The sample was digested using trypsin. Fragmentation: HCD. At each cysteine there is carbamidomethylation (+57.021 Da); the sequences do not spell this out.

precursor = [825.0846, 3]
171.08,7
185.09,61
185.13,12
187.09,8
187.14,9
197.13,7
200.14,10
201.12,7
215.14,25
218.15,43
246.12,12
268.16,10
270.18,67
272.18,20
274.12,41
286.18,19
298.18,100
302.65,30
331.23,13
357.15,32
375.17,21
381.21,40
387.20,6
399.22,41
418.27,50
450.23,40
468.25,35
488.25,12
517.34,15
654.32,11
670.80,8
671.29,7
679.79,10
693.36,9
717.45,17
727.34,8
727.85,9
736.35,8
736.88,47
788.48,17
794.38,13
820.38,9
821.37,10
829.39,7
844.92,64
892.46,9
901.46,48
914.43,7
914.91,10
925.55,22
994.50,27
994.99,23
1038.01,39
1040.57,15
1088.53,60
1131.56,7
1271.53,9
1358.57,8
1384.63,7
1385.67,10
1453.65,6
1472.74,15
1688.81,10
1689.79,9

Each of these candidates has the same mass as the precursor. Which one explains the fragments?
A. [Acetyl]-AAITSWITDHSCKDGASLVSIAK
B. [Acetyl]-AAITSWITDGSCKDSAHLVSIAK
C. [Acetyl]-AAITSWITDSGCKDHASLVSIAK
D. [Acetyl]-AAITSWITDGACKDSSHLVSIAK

C, that is, [Acetyl]-AAITSWITDSGCKDHASLVSIAK. b and y ions matched: 18 for A, 18 for B, 21 for C and 16 for D.

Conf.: firm
Fragment matches: b2 (185.09), int. AI (185.13), int. IT-28 (187.14), int. IT-18 (197.13), y2-18 (200.14), y2-17 (201.12), int. IT (215.14), y2 (218.15), int. SW-28 (246.12), int. AIT-18 (268.16), a3 (270.18), int. SW (274.12), int. AIT (286.18), b3 (298.18), y3 (331.23), int. TSW-18 (357.15), int. TSW (375.17), b4-18 (381.21), int. SWI (387.20), b4 (399.22), y4 (418.27), b5-18 (468.25), int. ITSW (488.25), y5 (517.34), b6-18 (654.32), y13^2+ (693.36), y7 (717.45), y14^2+ (736.88), y8 (788.48), y15^2+ (794.38), y16^2+ (844.92), y17-18^2+ (892.46), y17^2+ (901.46), y9 (925.55), y18^2+ (994.50), y19^2+ (1038.01), y10 (1040.57), b10 (1088.53), y14 (1472.74), y16 (1688.81)